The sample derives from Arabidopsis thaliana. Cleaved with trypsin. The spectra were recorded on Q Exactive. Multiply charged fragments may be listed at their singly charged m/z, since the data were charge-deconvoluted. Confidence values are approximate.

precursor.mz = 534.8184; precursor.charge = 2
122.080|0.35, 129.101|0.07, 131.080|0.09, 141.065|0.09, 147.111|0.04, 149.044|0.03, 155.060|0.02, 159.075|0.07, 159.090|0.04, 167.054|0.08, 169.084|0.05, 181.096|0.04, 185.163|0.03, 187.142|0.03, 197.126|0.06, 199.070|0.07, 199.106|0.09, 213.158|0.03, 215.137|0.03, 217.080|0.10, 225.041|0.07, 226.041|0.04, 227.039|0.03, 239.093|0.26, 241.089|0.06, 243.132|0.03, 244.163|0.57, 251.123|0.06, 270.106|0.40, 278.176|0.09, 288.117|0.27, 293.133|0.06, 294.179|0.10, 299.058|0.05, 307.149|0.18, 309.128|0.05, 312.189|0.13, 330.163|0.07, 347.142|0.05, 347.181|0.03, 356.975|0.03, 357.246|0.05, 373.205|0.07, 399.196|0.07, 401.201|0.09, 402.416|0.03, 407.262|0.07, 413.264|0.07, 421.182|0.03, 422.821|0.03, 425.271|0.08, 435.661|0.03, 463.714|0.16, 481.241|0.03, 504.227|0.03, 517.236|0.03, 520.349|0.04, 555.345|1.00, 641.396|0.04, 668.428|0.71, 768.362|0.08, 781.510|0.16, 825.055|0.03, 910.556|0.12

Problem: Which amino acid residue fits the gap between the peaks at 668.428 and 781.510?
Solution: Delta = 113.082; match: leucine or isoleucine (L/I) (residue mass 113.084).

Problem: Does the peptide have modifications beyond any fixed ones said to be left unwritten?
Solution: No modifications to list.

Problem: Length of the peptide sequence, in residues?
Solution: Number of residues: 10.

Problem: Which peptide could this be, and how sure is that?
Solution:
1. ASEILPTIPK | 99%

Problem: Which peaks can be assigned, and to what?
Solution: y(5)+ (555.345), y(6)+ (668.428), y(2)+ (244.163), b(3)-H2O+ (270.106), b(3)+ (288.117), y(7)+ (781.510), internal-LPT (312.189), y(8)+ (910.556), internal-SE (217.080), internal-LPT-H2O (294.179), a(2)+ (131.080), internal-PT (199.106), y(5)++ (278.176), b(2)-H2O+ (141.065), b(4)+ (401.201), internal-ILPT (425.271), internal-SE-H2O (199.070), internal-SEI (330.163), a(4)+ (373.205), b(2)+ (159.075), y(1)-H2O+ (129.101), internal-TI-H2O (197.126), y(3)+ (357.246), internal-PT-H2O (181.096), y(1)+ (147.111), internal-EI (243.132), internal-TI (215.137), internal-TI-CO (187.142)